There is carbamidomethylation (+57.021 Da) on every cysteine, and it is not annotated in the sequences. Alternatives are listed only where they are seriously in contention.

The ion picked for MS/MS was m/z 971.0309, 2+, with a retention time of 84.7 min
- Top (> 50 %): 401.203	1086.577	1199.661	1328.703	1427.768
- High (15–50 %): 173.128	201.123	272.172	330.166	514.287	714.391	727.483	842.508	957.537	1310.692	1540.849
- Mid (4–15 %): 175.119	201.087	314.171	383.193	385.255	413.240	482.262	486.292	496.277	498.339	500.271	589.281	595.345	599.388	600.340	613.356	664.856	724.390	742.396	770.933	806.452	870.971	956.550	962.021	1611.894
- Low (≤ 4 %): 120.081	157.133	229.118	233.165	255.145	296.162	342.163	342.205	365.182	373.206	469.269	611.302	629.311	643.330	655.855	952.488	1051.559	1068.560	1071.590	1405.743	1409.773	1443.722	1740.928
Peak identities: 175.119 (y1); 272.172 (y2); 385.255 (y3); 498.339 (y4); 599.388 (y5); 727.483 (y6); 842.508 (y7); 957.537 (y8); 1086.577 (y9); 1199.661 (y10); 600.340 (y10++); 1328.703 (y11); 664.856 (y11++); 1427.768 (y12); 714.391 (y12++); 1540.849 (y13); 770.933 (y13++); 1611.894 (y14); 806.452 (y14++); 1740.928 (y15); 870.971 (y15++); 201.123 (b2); 330.166 (b3); 401.203 (b4); 514.287 (b5); 613.356 (b6); 742.396 (b7); 1443.722 (b13); 255.145 (y2-NH3); 1068.560 (y9-H2O); 1310.692 (y11-H2O); 655.855 (y11-H2O++); 1409.773 (y12-H2O); 383.193 (b4-H2O); 496.277 (b5-H2O); 595.345 (b6-H2O); 724.390 (b7-H2O); 173.128 (a2); 373.206 (a4); 486.292 (a5); 962.021 (parent-H2O++); 201.087 (EA internal); 229.118 (VE internal); 296.162 (IEA-H2O internal); 314.171 (IEA internal); 413.240 (EAIV internal)
Candidates, best first:
- SIEAIVEIEDDKTIIPR (prob. 99%)
Calculated monoisotopic mass: 1940.0466 Da
Backbone bonds with an ion: 15 of 16
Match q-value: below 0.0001
Protein's organism: Pisum sativum

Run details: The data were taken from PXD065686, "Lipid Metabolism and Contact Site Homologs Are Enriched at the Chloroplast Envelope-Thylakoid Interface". Sample from Lathyrus oleraceus. Experimental condition: material: chloroplast membrane fraction; extract: sucrose gradient membrane fraction, in-gel tryptic digest. Digestion enzyme: trypsin. Instrument of acquisition: Orbitrap Eclipse.